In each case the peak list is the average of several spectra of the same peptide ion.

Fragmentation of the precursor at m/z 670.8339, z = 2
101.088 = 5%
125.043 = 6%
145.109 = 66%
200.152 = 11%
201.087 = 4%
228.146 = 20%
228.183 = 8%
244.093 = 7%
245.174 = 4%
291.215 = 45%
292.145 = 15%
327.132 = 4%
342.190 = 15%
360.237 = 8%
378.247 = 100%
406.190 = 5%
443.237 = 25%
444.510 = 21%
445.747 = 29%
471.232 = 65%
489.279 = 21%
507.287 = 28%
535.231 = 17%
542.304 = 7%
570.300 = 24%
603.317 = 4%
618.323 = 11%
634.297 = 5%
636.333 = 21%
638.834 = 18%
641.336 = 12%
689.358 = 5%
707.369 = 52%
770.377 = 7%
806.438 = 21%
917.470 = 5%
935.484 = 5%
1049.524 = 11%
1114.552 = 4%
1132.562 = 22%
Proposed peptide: (+144.10)-M(+15.99)NEVAEESK(+144.10)
ID confidence: 99%
Elemental formula: C49[13C]6H93N13[15N]2O21S
Calculated mass: 1339.6533 Da
Backbone bonds with an ion: 8 of 8
Source protein: Heat shock 70 kDa protein 7, chloroplastic (HSP70-7, Q9LTX9)
Protein's organism: Arabidopsis thaliana
Order not fixed by the main ion series: none
What each peak is:
mz,ion
378.25,y2
145.11,cleaved tag
471.23,b3-CH4SO
707.37,y5
291.22,y1
507.29,y3
570.30,b4-CH4SO
636.33,y4
489.28,y3-H2O
806.44,y6
638.83,precursor-CH4SO^2+
535.23,b3
342.19,b2-CH4SO
292.15,b1
641.34,b5-CH4SO
1049.52,y8
618.32,y4-H2O
360.24,y2-H2O
244.09,int NE
770.38,b6-CH4SO
634.30,b4
406.19,b2
917.47,y7-H2O
689.36,y5-H2O
935.48,y7
201.09,int AE

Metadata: Species sampled: Arabidopsis thaliana. The fragmentation method was HCD.